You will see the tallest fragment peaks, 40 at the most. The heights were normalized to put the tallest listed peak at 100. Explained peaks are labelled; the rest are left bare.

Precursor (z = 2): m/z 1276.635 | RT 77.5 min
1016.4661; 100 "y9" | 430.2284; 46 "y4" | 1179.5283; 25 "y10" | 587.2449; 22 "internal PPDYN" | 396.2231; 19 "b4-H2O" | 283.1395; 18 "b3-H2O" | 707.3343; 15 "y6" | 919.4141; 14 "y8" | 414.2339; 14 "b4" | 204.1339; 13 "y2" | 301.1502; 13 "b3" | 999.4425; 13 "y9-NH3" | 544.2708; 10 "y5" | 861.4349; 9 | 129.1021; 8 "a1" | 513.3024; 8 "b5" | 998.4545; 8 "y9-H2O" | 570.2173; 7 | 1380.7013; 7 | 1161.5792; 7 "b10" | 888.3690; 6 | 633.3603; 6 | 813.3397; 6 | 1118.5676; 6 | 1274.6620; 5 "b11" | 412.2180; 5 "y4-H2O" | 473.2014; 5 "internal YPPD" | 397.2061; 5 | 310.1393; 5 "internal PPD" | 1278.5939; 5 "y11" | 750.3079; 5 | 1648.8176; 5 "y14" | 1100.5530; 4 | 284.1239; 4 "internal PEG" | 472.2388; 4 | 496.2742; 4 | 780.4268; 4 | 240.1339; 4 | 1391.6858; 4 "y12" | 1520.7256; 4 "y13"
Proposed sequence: (carb)-LGSLVDEFKELVYPPDYNPEGK, probability 0.99
Modifications: carbamylation on the N-terminus
Molecular formula: C117H174N26O38
Calculated mass: 2551.2482 Da
Explained intensity: 83%
Source protein: X-ray repair cross-complementing protein 6 (XRCC6, P12956)
Taxon: Homo sapiens
Residues whose order the peaks leave open: L1-S3, D6-F8, P15-D16, P19-E20, G21-K22

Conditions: Organism(s): Homo sapiens. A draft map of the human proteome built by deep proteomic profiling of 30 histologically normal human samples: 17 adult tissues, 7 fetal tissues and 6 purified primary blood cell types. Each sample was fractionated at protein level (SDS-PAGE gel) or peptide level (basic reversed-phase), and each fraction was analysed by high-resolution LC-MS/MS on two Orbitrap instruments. The sample: clinical group: histologically normal; time: adult; material: natural killer cells; extract: basic reversed-phase peptide fractionation; method: basic reversed-phase fractionation, LTQ Orbitrap Elite; fraction: 25. Cleavage enzyme: trypsin. Note that fragmentation was by HCD.